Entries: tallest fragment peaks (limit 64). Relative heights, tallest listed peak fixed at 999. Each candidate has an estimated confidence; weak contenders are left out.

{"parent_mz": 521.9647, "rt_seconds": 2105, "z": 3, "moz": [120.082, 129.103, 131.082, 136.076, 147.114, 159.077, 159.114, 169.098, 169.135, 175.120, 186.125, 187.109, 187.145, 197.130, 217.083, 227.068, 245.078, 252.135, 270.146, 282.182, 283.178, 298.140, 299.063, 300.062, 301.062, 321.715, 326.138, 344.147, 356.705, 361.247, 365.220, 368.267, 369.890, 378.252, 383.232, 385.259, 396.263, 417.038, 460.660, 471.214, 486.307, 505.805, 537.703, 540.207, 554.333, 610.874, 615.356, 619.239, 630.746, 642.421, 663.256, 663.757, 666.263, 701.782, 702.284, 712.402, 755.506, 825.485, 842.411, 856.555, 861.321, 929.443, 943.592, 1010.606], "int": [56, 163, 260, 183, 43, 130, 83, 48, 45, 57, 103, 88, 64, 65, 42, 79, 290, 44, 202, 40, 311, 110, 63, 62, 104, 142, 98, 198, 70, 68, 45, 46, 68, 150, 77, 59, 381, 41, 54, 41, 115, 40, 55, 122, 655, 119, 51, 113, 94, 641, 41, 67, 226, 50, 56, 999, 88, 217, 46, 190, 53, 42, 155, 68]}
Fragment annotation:
y1	175.120
a2	217.083
b2-H2O	227.068
b2	245.078
internal PGK	283.178
b3-H2O	326.138
b3	344.147
y6++	356.705
y3	385.259
internal LPGK	396.263
y4	486.307
y9++	505.805
y10++	554.333
y11++	610.874
y5	615.356
y6	712.402
y7	825.485
y9	1010.606
Putative peptide: EDVLPGKLPETPLR [99%]
Mods: none; Calculated monoisotopic mass: 1562.8668 Da; Bond coverage: 10 of 13; Organism: Homo sapiens

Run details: The sample originates from Homo sapiens. The data were collected using HCD fragmentation.